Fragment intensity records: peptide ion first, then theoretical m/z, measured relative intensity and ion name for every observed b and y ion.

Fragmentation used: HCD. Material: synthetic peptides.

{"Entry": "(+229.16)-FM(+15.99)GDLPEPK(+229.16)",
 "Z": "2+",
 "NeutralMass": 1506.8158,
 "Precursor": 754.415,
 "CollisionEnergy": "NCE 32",
 "productMz": [473.328, 699.424, 812.508, 696.322, 377.239, 1035.502, 809.406, 984.556, 376.276, 524.274, 602.371, 927.535, 1131.592, 581.295, 1132.555],
 "rel": [100.00, 48.00, 38.99, 29.00, 18.99, 15.00, 14.00, 8.00, 5.00, 4.00, 4.00, 3.00, 3.00, 1.00, 1.00],
 "annotation": ["y2", "y4", "y5", "b4", "b1", "b7", "b5", "y7", "y1", "b2", "y3", "y6", "y8", "b3", "b8"]}

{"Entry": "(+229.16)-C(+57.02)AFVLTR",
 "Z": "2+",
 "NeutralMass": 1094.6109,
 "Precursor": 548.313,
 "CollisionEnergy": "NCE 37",
 "productMz": [175.119, 608.306, 707.375, 820.459, 461.238, 390.201, 706.425, 921.507, 488.319, 635.388, 276.167, 389.251],
 "rel": [100.00, 71.09, 67.77, 33.33, 25.56, 20.00, 17.77, 10.00, 7.78, 7.78, 6.67, 4.44],
 "annotation": ["y1", "b3", "b4", "b5", "b2", "b1", "y6", "b6", "y4", "y5", "y2", "y3"]}

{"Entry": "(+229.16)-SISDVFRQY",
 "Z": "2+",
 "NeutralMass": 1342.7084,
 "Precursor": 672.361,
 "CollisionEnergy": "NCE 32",
 "productMz": [632.345, 712.378, 731.414, 517.795, 878.482, 1027.521, 914.437, 581.825, 317.202, 430.286, 310.140, 517.318, 827.405, 613.309, 182.081, 466.241],
 "rel": [100.00, 91.02, 52.98, 50.98, 22.00, 18.99, 18.01, 17.00, 12.00, 12.00, 7.00, 7.00, 6.00, 5.00, 3.00, 2.00],
 "annotation": ["b4", "y5", "b5", "b7++", "b6", "y8", "y7", "b8++", "b1", "b2", "y2", "b3", "y6", "y4", "y1", "y3"]}

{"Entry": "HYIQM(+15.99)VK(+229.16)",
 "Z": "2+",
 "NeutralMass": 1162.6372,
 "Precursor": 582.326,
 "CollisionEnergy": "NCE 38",
 "productMz": [301.130, 376.276, 475.344, 414.214, 750.438, 863.522, 622.380, 542.272, 1026.586, 375.723],
 "rel": [100.00, 41.99, 27.00, 17.00, 16.00, 16.00, 12.00, 8.00, 4.00, 3.00],
 "annotation": ["b2", "y1", "y2", "b3", "y4", "y5", "y3", "b4", "y6", "y4++"]}

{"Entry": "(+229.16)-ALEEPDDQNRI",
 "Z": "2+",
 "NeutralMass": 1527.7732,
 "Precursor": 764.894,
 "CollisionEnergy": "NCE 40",
 "productMz": [530.305, 301.207, 672.377, 543.334, 645.331, 414.291, 857.411, 999.483, 884.456, 1115.496, 986.454, 288.203, 402.246, 699.347, 1228.580, 1127.542, 1241.585, 760.358, 769.429],
 "rel": [100.00, 93.99, 89.99, 77.00, 62.99, 54.00, 38.99, 28.00, 24.00, 12.00, 10.00, 8.00, 8.00, 6.00, 6.00, 4.00, 3.00, 2.00, 2.00],
 "annotation": ["y4", "b1", "b4", "b3", "y5", "b2", "y7", "b7", "b6", "y9", "y8", "y2", "y3", "b10++", "y10", "b8", "b9", "y6", "b5"]}

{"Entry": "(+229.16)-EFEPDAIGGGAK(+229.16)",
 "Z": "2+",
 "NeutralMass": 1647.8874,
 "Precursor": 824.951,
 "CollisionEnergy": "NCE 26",
 "productMz": [635.324, 1014.578, 802.498, 847.404, 618.377, 1031.525, 359.213, 1290.689, 376.276, 506.281, 1143.621, 918.441, 1088.546, 561.356, 731.461, 1145.568, 504.334, 447.313],
 "rel": [100.00, 97.02, 93.02, 87.01, 45.00, 35.01, 28.00, 18.99, 17.00, 14.00, 14.00, 13.00, 12.00, 11.00, 7.00, 5.00, 4.00, 3.00],
 "annotation": ["b3", "y9", "y7", "b5", "y5", "b7", "b1", "y11", "y1", "b2", "y10", "b6", "b8", "y4", "y6", "b9", "y3", "y2"]}